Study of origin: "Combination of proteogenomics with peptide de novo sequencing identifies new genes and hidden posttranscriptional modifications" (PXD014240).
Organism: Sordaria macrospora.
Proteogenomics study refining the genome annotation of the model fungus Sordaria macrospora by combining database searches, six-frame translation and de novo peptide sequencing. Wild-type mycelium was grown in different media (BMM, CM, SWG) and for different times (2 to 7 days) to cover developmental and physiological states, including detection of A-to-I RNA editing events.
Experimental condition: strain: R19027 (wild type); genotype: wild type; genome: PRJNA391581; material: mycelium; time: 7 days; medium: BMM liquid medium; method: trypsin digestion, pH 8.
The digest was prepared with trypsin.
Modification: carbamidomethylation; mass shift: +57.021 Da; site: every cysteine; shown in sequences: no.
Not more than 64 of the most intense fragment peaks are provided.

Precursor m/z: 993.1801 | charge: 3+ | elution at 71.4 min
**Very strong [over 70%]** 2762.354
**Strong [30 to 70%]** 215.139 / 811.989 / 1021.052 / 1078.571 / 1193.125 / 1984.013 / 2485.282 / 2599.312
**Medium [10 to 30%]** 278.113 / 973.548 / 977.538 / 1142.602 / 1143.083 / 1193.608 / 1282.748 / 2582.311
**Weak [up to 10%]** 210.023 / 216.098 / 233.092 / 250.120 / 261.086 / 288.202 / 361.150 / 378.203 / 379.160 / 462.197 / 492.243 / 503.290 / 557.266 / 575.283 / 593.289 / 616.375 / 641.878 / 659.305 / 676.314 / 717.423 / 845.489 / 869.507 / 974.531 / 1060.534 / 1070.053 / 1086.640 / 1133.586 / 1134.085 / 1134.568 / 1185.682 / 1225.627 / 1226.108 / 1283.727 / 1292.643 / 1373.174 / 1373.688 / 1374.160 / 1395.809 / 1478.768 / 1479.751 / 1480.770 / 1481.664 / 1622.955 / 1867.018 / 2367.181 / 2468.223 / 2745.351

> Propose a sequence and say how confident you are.
TIYNTTQDSSEDARIPVLQQTLSQLR
How sure: near certain

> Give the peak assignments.
b2 (215.139), internal NT (216.098), internal YN-CO (250.120), internal YN (278.113), y2 (288.202), internal YNT-H2O (361.150), b3 (378.203), internal YNT (379.160), b4 (492.243), y4 (503.290), b5-H2O (575.283), b5 (593.289), y5 (616.375), y11++ (641.878), y6 (717.423), y14++ (811.989), y7 (845.489), y15++ (869.507), y8 (973.548), y17++ (977.538), y18++ (1021.052), y19-NH3++ (1070.053), y19++ (1078.571), y9 (1086.640), y20-H2O++ (1133.586), y20-NH3++ (1134.085), y20++ (1142.602), y10 (1185.682), y21++ (1193.125), y11 (1282.748), y24-H2O++ (1373.174), y24-NH3++ (1373.688), y12 (1395.809), y14 (1622.955), y16 (1867.018), y21-H2O (2367.181), y23-H2O (2582.311), y24-H2O (2745.351)

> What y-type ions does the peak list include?
y2, y4, y5, y6, y7, y8, y9, y10, y11, y12, y14, y15, y16, y17, y18, y19, y20 and y21.